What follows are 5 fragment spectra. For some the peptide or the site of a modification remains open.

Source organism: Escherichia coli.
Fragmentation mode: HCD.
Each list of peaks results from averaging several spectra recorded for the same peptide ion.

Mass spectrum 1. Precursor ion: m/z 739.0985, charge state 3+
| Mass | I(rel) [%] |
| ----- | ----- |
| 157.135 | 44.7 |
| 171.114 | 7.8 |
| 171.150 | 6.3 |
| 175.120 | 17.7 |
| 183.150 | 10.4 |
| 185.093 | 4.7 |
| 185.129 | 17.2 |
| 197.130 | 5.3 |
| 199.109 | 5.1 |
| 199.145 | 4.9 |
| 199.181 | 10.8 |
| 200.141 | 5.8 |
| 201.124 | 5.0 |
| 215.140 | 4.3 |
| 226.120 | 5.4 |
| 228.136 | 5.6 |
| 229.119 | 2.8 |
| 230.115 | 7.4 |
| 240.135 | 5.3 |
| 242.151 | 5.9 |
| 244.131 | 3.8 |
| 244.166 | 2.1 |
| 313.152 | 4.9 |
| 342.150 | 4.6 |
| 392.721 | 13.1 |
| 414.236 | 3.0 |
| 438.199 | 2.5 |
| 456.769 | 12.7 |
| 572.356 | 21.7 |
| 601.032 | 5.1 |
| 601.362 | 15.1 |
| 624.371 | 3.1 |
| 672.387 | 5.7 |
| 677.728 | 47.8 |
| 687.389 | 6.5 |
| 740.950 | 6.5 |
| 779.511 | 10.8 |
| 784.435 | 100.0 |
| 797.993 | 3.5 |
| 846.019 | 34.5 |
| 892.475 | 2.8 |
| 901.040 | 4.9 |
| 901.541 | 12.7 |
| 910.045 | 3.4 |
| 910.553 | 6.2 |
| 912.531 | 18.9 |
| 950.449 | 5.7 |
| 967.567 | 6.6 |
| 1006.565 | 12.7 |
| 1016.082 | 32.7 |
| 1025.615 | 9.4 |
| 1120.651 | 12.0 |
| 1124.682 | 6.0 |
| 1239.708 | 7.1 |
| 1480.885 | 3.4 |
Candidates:
- ALPN(deam)QPIKLDVIKPDGQVLR, probability 99%
Molecular formula: C100H171N27O29
Monoisotopic mass: 2214.2736 Da
Matched intensity: 73%
Backbone bonds with an ion: 13 of 19
Protein match: Alpha-2-macroglobulin (yfhM, P76578)
Location: 416-435
Order not shown by the fragments: A1-L2, P6-I7, K8-L9, G16-L19
Ion assignments: 157.135 a2+, 175.120 y1+, 185.129 b2+, 200.141 internal QV-CO, 201.124 internal LD-CO, 226.120 internal QP, 228.136 internal QV, 229.119 internal LD, 392.721 y7++, 438.199 internal PN(deam)QP, 456.769 y8++, 572.356 y5+, 677.728 y18+++, 687.389 y6+, 740.950 y13++, 784.435 y7+, 846.019 y15++, 901.040 y16-H2O++, 901.541 y16-NH3++, 910.045 y16++, 910.553 y16++ isotope, 912.531 y8+, 967.567 y17++, 1016.082 y18++, 1025.615 y9+, 1124.682 y10+, 1239.708 y11+, 1480.885 y13+

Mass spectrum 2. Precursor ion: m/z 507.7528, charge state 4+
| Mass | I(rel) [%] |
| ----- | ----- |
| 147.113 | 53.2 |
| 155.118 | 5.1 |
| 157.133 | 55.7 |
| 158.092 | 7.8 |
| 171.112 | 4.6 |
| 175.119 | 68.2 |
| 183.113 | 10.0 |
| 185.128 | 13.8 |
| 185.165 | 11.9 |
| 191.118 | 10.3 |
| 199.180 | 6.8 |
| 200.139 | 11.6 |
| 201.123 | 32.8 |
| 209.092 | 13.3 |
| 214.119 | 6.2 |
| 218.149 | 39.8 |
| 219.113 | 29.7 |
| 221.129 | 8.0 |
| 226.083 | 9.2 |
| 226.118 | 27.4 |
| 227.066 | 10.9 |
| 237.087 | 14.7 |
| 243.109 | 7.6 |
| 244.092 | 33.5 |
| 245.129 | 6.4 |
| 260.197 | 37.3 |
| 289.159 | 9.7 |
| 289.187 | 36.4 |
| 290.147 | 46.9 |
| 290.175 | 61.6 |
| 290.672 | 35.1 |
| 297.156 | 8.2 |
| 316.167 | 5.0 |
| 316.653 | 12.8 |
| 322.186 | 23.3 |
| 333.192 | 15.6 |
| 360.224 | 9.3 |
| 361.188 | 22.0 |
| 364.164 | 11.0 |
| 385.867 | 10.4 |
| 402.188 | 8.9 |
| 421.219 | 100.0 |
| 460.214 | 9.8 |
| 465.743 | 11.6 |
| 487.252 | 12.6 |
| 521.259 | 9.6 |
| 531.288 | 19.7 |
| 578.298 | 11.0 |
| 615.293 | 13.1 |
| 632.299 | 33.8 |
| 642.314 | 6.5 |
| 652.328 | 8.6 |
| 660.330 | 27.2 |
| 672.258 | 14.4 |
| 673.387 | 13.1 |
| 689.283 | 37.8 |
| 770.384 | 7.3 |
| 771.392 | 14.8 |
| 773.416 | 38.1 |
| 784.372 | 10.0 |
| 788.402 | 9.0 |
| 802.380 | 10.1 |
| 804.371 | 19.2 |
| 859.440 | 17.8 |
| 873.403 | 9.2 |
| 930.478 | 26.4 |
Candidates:
- ALSTRNDN(deam)PQAASRPWDK, probability 60%
- ALSTRN(deam)DNPQAASRPWDK, probability 30%
Protein match: 3-oxoacyl-[acyl-carrier-protein] synthase 2 (fabF, P0AAI5)
Location: 208-225
Ion assignments, taking the likeliest candidate: 147.113 y1+, 157.133 a2+, 185.128 b2+, 297.156 internal PQA, 385.867 y10+++, 421.219 y7-H2O++, 465.743 y8++, 521.259 y9-NH3++, 578.298 y10++, 615.293 y16+++, 788.402 y6+, 859.440 y7+, 873.403 b8+, 930.478 y8+

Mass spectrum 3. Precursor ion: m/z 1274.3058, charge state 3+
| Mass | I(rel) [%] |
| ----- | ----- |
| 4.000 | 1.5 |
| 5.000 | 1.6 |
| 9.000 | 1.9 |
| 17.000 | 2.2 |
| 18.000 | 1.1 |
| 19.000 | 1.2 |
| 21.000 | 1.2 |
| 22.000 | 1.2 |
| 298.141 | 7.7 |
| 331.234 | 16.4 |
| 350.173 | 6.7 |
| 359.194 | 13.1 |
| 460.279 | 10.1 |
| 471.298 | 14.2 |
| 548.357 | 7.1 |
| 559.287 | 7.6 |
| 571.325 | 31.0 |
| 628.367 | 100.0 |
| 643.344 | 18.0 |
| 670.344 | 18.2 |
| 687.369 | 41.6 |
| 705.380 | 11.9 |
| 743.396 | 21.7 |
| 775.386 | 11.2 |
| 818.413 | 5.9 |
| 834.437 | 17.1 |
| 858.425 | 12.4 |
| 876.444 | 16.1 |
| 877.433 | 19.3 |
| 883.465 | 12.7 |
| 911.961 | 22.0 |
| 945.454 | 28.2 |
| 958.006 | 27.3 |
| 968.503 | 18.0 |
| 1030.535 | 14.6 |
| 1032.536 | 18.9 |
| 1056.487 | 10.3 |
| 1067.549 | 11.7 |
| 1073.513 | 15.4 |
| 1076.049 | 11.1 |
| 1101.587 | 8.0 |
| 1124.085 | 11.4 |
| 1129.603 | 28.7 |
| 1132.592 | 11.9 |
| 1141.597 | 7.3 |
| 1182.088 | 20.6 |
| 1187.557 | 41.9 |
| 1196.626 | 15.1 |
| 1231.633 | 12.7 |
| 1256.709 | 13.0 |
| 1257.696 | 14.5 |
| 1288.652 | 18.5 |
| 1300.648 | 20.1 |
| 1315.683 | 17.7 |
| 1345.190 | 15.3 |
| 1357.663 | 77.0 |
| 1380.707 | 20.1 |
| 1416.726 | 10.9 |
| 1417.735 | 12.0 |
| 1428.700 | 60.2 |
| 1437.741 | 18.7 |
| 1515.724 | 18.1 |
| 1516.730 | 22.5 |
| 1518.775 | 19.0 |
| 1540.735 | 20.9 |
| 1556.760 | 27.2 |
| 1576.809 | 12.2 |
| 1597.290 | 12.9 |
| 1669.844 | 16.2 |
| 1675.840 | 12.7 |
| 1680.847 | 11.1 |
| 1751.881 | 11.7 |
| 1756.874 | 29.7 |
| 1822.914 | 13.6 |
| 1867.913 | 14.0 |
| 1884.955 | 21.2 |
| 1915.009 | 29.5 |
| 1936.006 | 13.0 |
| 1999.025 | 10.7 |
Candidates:
- AKKQDPSGAFVWTTYAALQSLQ(deam)AGLNQSDDPAEIAK, probability 65%
- AKKQDPSGAFVWTTYAALQSLQAGLN(deam)QSDDPAEIAK, probability 30%
- AKKQDPSGAFVWTTYAALQ(deam)SLQAGLNQSDDPAEIAK, probability 5%
Protein match: Leu/Ile/Val-binding protein (livJ, P0AD96)
Location: 290-325
Ion assignments, taking the likeliest candidate: 298.141 internal PAE, 331.234 y3+, 460.279 y4+, 559.287 internal PSGAFV, 571.325 b5+, 628.367 y6+, 743.396 y7+, 858.425 y8+, 876.444 b16++, 883.465 b9+, 911.961 b17++, 945.454 y9+, 968.503 b18++, 1030.535 b10+, 1032.536 b19++, 1056.487 y10-NH3+, 1073.513 y10+, 1076.049 b20++, 1124.085 b21-NH3++, 1129.603 b11+, 1132.592 b21++, 1187.557 y11+, 1300.648 y12+, 1315.683 b12+, 1357.663 y13+, 1416.726 b13+, 1417.735 b13+ isotope, 1428.700 y14+, 1597.290 b30++, 1680.847 b15+, 1751.881 b16+, 1822.914 b17+, 1867.913 y18-H2O+, 1936.006 b18+

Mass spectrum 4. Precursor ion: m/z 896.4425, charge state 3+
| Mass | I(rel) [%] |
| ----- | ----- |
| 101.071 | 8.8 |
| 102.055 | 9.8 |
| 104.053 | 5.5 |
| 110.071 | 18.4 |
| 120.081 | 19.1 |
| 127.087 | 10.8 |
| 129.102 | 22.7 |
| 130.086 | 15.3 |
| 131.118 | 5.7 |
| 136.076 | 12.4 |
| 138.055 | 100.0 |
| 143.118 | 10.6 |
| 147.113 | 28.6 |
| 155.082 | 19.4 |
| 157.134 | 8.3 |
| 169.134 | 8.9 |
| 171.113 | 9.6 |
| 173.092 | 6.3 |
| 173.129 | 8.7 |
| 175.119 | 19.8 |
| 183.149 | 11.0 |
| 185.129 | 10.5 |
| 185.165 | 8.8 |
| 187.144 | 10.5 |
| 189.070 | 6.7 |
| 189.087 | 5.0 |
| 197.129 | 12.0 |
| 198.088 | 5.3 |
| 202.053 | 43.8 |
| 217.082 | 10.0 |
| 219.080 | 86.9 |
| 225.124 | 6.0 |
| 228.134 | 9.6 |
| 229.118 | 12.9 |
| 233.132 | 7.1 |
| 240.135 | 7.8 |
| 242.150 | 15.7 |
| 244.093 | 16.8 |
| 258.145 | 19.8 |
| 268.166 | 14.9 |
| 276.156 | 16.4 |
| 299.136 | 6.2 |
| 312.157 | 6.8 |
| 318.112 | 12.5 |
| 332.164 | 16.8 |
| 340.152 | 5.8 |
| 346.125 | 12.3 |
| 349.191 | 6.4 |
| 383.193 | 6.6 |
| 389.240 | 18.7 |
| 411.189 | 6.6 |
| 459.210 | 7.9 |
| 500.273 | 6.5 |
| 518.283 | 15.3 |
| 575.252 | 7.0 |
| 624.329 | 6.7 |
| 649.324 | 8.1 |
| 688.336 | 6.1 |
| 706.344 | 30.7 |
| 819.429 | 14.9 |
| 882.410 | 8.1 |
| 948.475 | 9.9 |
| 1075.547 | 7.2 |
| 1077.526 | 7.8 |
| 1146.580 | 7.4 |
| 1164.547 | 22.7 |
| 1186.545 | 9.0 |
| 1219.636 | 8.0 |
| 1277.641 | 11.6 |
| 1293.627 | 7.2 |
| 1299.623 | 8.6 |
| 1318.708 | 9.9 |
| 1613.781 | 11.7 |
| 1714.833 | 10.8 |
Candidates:
- AM(ox)LQDIATLTGGTVISEEIGMELEK with a sodium ion in place of a proton (+21.982 Da); the site is not settled, probability 99%
Protein match: Chaperonin GroEL (groEL, P0A6F5)
Location: 287-311
Ion assignments: 101.071 immonium Q, 102.055 immonium E, 104.053 immonium M, 129.102 y1-H2O+, 130.086 y1-NH3+, 147.113 y1+, 155.082 b2-CH4SO+, 219.080 b2+, 258.145 y2-H2O+, 268.166 b3-CH4SO+, 276.156 y2+, 318.112 internal GME, 332.164 b3+, 389.240 y3+, 500.273 y4-H2O+, 518.283 y4+, 575.252 b5+, 624.329 b6-CH4SO+, 649.324 y5+, 688.336 b6+, 706.344 y6+, 819.429 y7+, 948.475 y8+, 1186.545 y10+, 1299.623 y11+, 1613.781 y15+, 1714.833 y16+

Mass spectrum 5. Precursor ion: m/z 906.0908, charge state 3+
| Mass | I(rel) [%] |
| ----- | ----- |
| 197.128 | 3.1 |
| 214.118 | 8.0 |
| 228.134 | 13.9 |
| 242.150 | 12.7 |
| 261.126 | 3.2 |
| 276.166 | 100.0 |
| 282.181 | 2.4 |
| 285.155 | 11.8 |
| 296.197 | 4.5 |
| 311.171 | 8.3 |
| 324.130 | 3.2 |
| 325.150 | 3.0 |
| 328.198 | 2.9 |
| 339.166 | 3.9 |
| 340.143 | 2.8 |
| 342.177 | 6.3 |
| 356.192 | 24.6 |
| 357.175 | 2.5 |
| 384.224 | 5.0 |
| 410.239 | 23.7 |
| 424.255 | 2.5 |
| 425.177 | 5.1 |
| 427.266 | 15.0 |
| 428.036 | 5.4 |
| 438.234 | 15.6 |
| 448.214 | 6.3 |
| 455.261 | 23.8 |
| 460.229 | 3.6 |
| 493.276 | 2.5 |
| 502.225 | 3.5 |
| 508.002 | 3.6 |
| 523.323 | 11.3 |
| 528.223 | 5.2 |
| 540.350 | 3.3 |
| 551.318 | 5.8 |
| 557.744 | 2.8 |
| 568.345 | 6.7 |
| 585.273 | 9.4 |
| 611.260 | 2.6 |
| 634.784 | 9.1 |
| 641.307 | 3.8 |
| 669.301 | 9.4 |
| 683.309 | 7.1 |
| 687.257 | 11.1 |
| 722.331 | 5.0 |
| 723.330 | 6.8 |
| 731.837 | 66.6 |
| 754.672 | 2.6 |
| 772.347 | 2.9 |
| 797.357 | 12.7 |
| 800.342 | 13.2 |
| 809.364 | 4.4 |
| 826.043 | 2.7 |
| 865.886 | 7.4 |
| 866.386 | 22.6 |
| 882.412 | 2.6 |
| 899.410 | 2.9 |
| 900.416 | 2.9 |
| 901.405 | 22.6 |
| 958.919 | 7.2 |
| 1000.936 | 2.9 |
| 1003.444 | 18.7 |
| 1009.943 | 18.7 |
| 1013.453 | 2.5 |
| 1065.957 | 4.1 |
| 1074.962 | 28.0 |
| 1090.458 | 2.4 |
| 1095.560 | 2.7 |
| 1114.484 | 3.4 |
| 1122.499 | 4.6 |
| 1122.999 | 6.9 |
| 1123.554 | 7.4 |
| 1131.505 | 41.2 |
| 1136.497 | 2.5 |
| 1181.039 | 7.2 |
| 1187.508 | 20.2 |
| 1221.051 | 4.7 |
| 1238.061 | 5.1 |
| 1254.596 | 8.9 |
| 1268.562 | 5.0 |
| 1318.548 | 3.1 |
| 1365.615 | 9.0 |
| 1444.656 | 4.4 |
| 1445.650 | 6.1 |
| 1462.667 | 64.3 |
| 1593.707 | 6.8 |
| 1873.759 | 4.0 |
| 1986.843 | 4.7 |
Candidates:
- AGLNVLMTDAHMPPHQHGSHHGDTR, probability 99%
Molecular formula: C113H174N40O35S2
Monoisotopic mass: 2715.2507 Da
Matched intensity: 78%
Backbone bonds with an ion: 20 of 24
Protein match: N-methyl-L-tryptophan oxidase (solA, P40874)
Location: 24-48
Order not shown by the fragments: G2-L3, M7-T8, G22-D23, T24-R25
Ion assignments: 214.118 internal NV, 228.134 internal LN, 242.150 b3+, 276.166 y2+, 285.155 internal GLN, 324.130 internal DAH, 328.198 a4+, 339.166 b4-NH3+, 340.143 internal AHM, 356.192 b4+, 384.224 internal GLNV, 425.177 internal TDAH, 427.266 a5+, 438.234 b5-NH3+, 448.214 y4+, 455.261 b5+, 460.229 internal PPHQ, 502.225 y9++, 540.350 a6+, 551.318 b6-NH3+, 557.744 y10-NH3++, 568.345 b6+, 585.273 y5+, 634.784 y11++, 683.309 y12++, 722.331 y6+, 723.330 y13-NH3++, 731.837 y13++, 797.357 y14++, 809.364 y7+, 865.886 y15++, 866.386 y8+, 882.412 y24+++, 900.416 parent-NH3+++, 901.405 y16++, 958.919 y17++, 1000.936 y18-NH3++, 1003.444 y9+, 1065.957 y19-H2O++, 1074.962 y19++, 1095.560 a11+, 1114.484 y10-NH3+, 1122.499 y20-H2O++, 1122.999 y20-NH3++, 1123.554 b11+, 1131.505 y10+, 1181.039 y21++, 1221.051 b23++, 1238.061 y22++, 1254.596 b12+, 1268.562 y11+, 1365.615 y12+, 1444.656 y13-H2O+, 1445.650 y13-NH3+, 1462.667 y13+, 1593.707 y14+